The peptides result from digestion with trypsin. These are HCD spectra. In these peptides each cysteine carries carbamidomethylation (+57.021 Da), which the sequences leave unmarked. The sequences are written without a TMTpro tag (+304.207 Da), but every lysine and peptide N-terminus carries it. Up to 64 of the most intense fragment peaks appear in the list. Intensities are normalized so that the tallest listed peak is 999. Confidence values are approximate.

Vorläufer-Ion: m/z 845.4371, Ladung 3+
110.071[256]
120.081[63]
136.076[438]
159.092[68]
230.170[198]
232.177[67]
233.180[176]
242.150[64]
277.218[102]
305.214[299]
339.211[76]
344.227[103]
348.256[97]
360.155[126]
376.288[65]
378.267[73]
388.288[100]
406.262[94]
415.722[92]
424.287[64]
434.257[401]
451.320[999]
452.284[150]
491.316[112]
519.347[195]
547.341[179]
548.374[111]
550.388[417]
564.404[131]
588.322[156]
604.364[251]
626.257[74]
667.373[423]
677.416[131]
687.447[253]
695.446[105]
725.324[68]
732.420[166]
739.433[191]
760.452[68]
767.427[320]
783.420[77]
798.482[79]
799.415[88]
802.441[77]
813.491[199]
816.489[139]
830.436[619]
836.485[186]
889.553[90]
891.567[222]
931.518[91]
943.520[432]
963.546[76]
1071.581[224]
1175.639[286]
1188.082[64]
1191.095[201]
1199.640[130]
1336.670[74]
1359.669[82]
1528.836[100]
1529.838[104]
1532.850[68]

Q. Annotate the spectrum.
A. 451.320 (y1) | 550.388 (y2) | 687.447 (y3) | 344.227 (y3++) | 816.489 (y4) | 931.518 (y5) | 1175.639 (y7) | 588.322 (y7++) | 452.284 (b1) | 667.373 (b3) | 830.436 (b4) | 943.520 (b5) | 1071.581 (b6) | 1199.640 (b7) | 1359.669 (b8) | 798.482 (y4-H2O) | 424.287 (a1) | 802.441 (a4) | 242.150 (internal-LQ) | 360.155 (internal-PFD) | 626.257 (internal-PFDEH) | 725.324 (internal-PFDEHV) | 110.071 (imm H) | 120.081 (imm F) | 136.076 (imm Y) | 305.214 (whole tag)

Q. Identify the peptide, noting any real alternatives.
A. FSQYLQQCPFDEHVK
Certainty: 0.99

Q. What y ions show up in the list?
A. y1, y2, y3, y4, y5 and y7.

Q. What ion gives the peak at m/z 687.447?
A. The identity of the m/z 687.447 peak is y3: the last 3 residues (HVK), charge 1+.

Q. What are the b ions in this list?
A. b1, b3, b4, b5, b6, b7 and b8.